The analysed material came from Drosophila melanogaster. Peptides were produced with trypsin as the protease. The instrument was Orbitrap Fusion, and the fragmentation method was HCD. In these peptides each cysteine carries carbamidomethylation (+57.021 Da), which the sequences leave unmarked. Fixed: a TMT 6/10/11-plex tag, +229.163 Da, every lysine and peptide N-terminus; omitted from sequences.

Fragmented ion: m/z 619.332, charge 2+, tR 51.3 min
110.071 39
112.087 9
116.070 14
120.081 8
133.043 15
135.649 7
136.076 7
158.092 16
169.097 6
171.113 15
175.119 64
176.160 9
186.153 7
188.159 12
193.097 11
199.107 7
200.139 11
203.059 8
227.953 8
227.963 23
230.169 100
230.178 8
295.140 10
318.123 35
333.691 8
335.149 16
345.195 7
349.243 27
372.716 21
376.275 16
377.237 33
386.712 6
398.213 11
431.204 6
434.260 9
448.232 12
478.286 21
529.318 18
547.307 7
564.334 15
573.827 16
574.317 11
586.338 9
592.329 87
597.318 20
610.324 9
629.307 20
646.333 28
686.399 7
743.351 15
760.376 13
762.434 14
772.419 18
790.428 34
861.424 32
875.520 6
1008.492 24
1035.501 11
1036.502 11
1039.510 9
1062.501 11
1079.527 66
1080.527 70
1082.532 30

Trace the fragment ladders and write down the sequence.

Precursor at m/z 619.332 and 2+, hence neutral mass 1236.649 Da.

y ions in order from the C-terminus, measured from water plus a proton (19.018):
y1 175.119: +156.101 = R
y2 335.149: +160.030 = C(+57.02)
y3 448.232: +113.083 = L/I
y5 646.333: +198.101 = a gap consistent with P + T
y6 760.376: +114.043 = N
y7 861.424: +101.048 = T
Delta mass, final y ion to intact peptide (MH+): 376.23 = F with the terminal +229.16

Here is the b series, read from the N-terminus and starting from a proton (1.007):
b1 377.237: +376.230 = F with the terminal +229.16
b2 478.286: +101.049 = T
b3 592.329: +114.043 = N
b5 790.428: +198.099 = a gap consistent with P + T
Whole peptide (MH+, less water) minus the last b ion: 429.22 = a stretch of undetermined residues

Together the steps give FTN[198.099 Da]LCR, with each open stretch written as its mass. L stands for leucine or isoleucine, which have the same mass.

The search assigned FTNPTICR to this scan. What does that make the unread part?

Gap 198.099 -> PT (198.100)
Calculated mass 1236.649 Da; observed 1236.649 Da.

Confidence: 0.99
Peak labels:
  112.087 R-NH3 immonium
  120.081 F immonium
  133.043 C(cam) immonium
  158.092 y1-NH3
  171.113 int. PT-CO
  175.119 y1
  199.107 int. PT
  230.169 intact tag
  318.123 y2-NH3
  335.149 y2
  349.243 a1
  377.237 b1
  431.204 y3-NH3
  448.232 y3
  478.286 b2
  564.334 a3
  574.317 b3-H2O
  592.329 b3
  610.324 parent-H2O 2+
  629.307 y5-NH3
  646.333 y5
  743.351 y6-NH3
  760.376 y6
  762.434 a5
  772.419 b5-H2O
  790.428 b5
  861.424 y7